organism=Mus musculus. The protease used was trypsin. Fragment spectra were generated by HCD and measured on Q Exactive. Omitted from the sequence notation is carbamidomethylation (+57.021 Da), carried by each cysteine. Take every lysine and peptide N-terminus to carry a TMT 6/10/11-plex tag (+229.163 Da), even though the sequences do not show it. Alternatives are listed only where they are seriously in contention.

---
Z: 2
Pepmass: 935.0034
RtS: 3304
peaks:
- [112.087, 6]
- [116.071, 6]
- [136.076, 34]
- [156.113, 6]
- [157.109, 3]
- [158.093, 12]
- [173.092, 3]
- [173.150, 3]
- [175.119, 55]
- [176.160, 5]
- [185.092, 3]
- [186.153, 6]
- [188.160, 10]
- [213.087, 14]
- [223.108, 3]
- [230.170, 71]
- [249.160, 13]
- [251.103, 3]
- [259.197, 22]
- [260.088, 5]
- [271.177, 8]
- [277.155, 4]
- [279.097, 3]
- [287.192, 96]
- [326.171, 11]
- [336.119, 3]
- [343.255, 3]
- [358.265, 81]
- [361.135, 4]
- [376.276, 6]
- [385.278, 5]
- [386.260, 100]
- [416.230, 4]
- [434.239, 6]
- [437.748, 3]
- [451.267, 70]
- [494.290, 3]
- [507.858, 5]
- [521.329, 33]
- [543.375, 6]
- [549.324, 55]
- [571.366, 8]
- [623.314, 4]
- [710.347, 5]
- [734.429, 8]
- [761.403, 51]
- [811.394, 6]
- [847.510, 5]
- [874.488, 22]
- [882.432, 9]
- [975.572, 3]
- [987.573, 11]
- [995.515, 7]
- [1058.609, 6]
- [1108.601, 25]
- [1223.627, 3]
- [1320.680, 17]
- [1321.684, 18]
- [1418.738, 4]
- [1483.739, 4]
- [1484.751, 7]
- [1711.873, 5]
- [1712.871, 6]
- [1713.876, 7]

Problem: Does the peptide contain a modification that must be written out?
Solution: No reportable modification.

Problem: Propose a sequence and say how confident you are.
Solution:
- GVYPDLLATSGDYLR: confident

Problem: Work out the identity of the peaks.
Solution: 175.12 is y1 | 451.27 is y3 | 623.31 is y5 | 710.35 is y6 | 811.39 is y7 | 882.43 is y8 | 995.52 is y9 | 1108.60 is y10 | 1223.63 is y11 | 1320.68 is y12 | 1483.74 is y13 | 287.19 is b1 | 386.26 is b2 | 549.32 is b3 | 761.40 is b5 | 874.49 is b6 | 987.57 is b7 | 1058.61 is b8 | 1418.74 is b12 | 157.11 is y1-H2O | 158.09 is y1-NH3 | 271.18 is y2-NH3 | 434.24 is y3-NH3 | 259.20 is a1 | 358.27 is a2 | 521.33 is a3 | 173.09 is int(AT) | 185.09 is int(PD-CO) | 213.09 is int(PD) | 249.16 is int(YL-CO) | 251.10 is int(DY-CO) | 260.09 is int(SGD) | 277.16 is int(YL) | 279.10 is int(DY) | 326.17 is int(PDL) | 336.12 is int(GDY) | 361.14 is int(TSGD) | 112.09 is imm(R-NH3) | 136.08 is imm(Y) | 230.17 is cleaved tag | 1321.68 is y12+i | 1484.75 is y13+i